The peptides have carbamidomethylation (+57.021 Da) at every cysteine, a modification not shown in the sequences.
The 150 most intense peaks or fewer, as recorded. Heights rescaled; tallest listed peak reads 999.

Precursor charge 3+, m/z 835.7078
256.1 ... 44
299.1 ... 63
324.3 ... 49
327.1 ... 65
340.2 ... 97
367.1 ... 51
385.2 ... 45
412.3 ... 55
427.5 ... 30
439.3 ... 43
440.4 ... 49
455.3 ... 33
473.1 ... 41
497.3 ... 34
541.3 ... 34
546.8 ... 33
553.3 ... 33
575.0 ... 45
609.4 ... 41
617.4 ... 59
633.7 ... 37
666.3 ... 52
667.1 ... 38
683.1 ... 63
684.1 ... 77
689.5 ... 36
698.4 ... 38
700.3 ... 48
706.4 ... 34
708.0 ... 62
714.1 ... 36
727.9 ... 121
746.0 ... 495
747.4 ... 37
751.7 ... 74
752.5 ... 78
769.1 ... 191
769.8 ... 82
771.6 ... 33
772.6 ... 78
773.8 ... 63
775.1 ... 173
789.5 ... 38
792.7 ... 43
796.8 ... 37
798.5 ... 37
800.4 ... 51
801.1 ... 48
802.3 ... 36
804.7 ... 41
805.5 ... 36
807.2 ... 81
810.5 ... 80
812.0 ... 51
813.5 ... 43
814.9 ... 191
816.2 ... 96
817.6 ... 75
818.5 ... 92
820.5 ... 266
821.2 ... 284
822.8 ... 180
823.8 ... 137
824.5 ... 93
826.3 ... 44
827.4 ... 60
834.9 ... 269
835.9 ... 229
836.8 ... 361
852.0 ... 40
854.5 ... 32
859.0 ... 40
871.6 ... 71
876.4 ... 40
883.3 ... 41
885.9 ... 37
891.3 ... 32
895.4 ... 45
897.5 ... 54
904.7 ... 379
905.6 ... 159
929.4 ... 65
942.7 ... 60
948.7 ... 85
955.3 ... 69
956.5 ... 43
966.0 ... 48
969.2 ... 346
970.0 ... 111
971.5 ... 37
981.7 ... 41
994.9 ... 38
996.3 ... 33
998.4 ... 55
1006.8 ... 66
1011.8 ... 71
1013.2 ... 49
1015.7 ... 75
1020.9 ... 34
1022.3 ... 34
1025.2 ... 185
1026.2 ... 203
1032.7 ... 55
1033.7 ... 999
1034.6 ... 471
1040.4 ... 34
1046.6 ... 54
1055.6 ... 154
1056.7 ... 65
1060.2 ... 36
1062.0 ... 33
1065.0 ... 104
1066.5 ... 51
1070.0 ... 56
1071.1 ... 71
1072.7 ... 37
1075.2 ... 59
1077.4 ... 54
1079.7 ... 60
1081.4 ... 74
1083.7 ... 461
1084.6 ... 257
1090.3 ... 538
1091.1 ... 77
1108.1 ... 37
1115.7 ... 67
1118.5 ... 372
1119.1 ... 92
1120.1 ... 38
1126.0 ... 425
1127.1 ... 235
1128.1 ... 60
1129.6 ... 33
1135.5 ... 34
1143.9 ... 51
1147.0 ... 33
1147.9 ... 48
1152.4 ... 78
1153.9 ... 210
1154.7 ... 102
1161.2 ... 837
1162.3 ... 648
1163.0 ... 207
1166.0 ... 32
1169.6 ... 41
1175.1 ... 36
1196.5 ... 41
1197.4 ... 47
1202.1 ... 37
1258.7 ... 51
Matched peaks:
- y3 +SAY, 340.2
- y4 +V, 439.3
- y13++, 746.0
- y16++ +GME, 904.7
- y17++ +E, 969.2
- y18++ +E, 1033.7
- y19++ +L, 1090.3
- y21++ +AA, 1161.2
- b3 +LAA, 256.1
- b4 +A, 327.1
- b5 +L, 440.4
- b7 +EE, 698.4
- b20++, 1083.7
- b15-H2O++, 822.8
- b19-H2O++, 1025.2
ID: LAAALEEGMEELMVHTMTAVSAY, carrying a potassium ion in place of a proton (+37.956 Da) at an undetermined site
Confidence in the match: probable
Other possibilities: none close

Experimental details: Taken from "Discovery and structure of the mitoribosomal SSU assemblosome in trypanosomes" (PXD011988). The sample derives from Trypanosoma brucei brucei TREU927. Affinity-purified small subunit assembly intermediate of the Trypanosoma brucei mitochondrial ribosome was analysed by LC-MS/MS to inventory mitoribosomal proteins and maturation factors. The inventory supported a cryo-EM structure. No comparison groups are designed. Reduction (TCEP), alkylation (iodoacetamide), Lys-C and trypsin digestion, Sep-Pak tC18 cleanup; LC-MS/MS on LTQ Orbitrap Elite, 120,000 resolution MS1, ion trap fragmentation. Sample conditions: strain: TREU927; material: affinity-purified mitoribosomal small subunit assembly intermediate. enzyme=trypsin. Spectra from LTQ Orbitrap Elite. Fragment m/z values are accurate only to about 0.5.